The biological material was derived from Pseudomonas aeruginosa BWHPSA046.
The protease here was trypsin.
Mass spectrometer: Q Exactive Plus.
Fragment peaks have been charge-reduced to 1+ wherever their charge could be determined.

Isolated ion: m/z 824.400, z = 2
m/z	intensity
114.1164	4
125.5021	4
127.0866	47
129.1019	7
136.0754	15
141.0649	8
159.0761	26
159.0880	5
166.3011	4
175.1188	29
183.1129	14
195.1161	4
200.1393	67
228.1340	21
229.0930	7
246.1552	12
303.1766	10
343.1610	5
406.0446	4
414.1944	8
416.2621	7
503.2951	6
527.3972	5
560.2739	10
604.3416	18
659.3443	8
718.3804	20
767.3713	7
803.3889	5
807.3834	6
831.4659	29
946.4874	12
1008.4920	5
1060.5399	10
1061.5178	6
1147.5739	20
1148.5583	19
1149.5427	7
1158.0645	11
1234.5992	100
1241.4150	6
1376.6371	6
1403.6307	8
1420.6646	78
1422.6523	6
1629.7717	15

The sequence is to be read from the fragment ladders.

From precursor m/z 824.400 and charge 2+, the neutral mass comes to 1646.785 Da.

Take water plus a proton (19.018) as the start and read the y series from the C-terminus:
y1 175.1188: +156.1010 = R
y2 303.1766: +128.0578 = Q
y3 416.2621: +113.0855 = L/I
y4 503.2951: +87.0330 = S
y5 604.3416: +101.0465 = T
y6 718.3804: +114.0388 = N
y7 831.4659: +113.0855 = L/I
y8 946.4874: +115.0215 = D
y9 1060.5399: +114.0525 = N
y10 1147.5739: +87.0340 = S
y11 1234.5992: +87.0253 = S
y? 1420.6646: +186.0654 = tentatively W, or A + D, or E + G, order unknown
Remainder from the last y ion to MH+: 227.13 = tentatively A + R, or L/I + N, or Q + V, order unknown

For the b series, read from the N-terminus and start from a proton (1.007):
b2 228.1340: +227.1267 = tentatively A + R, or L/I + N, or Q + V, order unknown
b3 343.1610: +115.0270 = a gap consistent with D
b4 414.1944: +71.0334 = A

The steps fix (227.1267 Da)(115.0270 Da)ASSNDLNTSLQR, where a mass stands for residues that they leave open. Any L could be I.

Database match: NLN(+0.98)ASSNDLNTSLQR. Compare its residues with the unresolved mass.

NL accounts for the 227.1267 gap (calc. 227.127).
N(+0.98) accounts for the 115.0270 gap (calc. 115.027).
The whole peptide comes to 1646.786 Da, against 1646.785 measured.

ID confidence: 0.99
Fragment matches: 141.0649 int(AS-H2O), 159.0761 int(AS), 175.1188 y1, 200.1393 a2, 228.1340 b2, 303.1766 y2, 343.1610 b3, 414.1944 b4, 416.2621 y3, 503.2951 y4, 604.3416 y5, 718.3804 y6, 767.3713 y14++, 831.4659 y7, 946.4874 y8, 1060.5399 y9, 1147.5739 y10, 1234.5992 y11, 1403.6307 y13-NH3, 1420.6646 y13